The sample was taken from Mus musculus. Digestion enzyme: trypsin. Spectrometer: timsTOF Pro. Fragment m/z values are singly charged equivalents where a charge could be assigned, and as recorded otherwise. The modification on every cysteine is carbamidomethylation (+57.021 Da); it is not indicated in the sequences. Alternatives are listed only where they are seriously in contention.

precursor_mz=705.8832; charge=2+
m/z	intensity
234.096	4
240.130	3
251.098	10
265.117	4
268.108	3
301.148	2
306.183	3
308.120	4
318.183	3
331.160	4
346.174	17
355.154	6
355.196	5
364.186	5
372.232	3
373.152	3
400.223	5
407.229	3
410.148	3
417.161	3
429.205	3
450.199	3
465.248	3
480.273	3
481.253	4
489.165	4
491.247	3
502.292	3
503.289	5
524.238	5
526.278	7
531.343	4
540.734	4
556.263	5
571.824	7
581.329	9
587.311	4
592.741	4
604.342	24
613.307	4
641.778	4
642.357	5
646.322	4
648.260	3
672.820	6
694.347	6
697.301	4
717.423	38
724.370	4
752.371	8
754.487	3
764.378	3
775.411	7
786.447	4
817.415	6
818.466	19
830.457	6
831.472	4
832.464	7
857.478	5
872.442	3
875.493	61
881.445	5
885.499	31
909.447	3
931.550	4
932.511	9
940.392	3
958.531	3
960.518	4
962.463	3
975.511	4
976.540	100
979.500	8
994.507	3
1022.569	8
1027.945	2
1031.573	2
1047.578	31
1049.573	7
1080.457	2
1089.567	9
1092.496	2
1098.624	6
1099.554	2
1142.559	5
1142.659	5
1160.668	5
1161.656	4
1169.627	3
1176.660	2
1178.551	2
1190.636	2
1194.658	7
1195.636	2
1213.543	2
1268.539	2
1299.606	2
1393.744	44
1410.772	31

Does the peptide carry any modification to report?
The answer is no.

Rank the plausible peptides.
#1 YSLATGTITSLQR (0.99)

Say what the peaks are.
[(251.098, "b2+"), (331.160, "int ATGT"), (346.174, "b3-H2O+"), (364.186, "b3+"), (503.289, "y4+"), (571.824, "y11-H2O++"), (587.311, "y5-NH3+"), (604.342, "y5+"), (694.347, "b7+"), (717.423, "y6+"), (818.466, "y7+"), (857.478, "y8-H2O+"), (875.493, "y8+"), (958.531, "y9-H2O+"), (976.540, "y9+"), (1047.578, "y10+"), (1142.659, "y11-H2O+"), (1160.668, "y11+")]

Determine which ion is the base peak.
The signal at m/z 976.540 corresponds to y9+, namely the last 9 residues (TGTITSLQR), charge 1+.

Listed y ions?
y4, y5, y6, y7, y8, y9, y10 and y11.

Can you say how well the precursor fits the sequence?
m/z calculated: 705.8830. Resulting error: +0.3 ppm.